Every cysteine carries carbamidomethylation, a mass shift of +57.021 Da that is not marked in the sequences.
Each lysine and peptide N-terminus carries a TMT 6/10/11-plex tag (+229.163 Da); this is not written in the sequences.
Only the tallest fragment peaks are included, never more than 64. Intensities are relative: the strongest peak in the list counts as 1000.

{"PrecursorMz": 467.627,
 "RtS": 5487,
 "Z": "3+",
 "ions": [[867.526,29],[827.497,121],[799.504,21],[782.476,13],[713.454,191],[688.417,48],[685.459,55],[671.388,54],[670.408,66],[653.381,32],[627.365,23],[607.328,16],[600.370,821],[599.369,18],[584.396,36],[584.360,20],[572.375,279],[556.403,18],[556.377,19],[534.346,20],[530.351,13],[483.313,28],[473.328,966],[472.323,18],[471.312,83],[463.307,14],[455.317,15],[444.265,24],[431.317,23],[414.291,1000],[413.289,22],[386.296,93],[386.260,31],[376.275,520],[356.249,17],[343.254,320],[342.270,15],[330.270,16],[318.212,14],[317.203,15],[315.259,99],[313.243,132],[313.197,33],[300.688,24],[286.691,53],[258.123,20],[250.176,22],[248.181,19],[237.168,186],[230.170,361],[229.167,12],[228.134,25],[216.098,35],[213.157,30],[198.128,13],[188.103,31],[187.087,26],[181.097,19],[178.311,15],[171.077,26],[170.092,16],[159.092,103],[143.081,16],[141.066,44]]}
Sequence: LAWINTPK [0.99]
Molecular formula: C61[13C]8H111N13[15N]2O15
Backbone bonds with an ion: 7 of 7
Organism: Mus musculus
Termini: one end was not made by the enzyme
Peak assignments: 159.092 = Imm-W | 188.103 = internal NT-CO | 216.098 = internal NT | 228.134 = internal IN | 230.170 = intact tag | 237.168 = y2++ | 258.123 = internal AW | 315.259 = a1+ | 343.254 = b1+ | 376.275 = y1+ | 386.296 = a2+ | 414.291 = b2+ | 455.317 = y2-H2O+ | 473.328 = y2+ | 572.375 = a3+ | 600.370 = b3+ | 670.408 = y4-H2O+ | 671.388 = y4-NH3+ | 685.459 = a4+ | 688.417 = y4+ | 713.454 = b4+ | 799.504 = a5+ | 827.497 = b5+

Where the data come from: This one is from Mus musculus. Recorded for this sample: material: jejunal tissue. Protease: trypsin. Fragmentation was carried out by HCD, with Orbitrap Fusion Lumos as the instrument.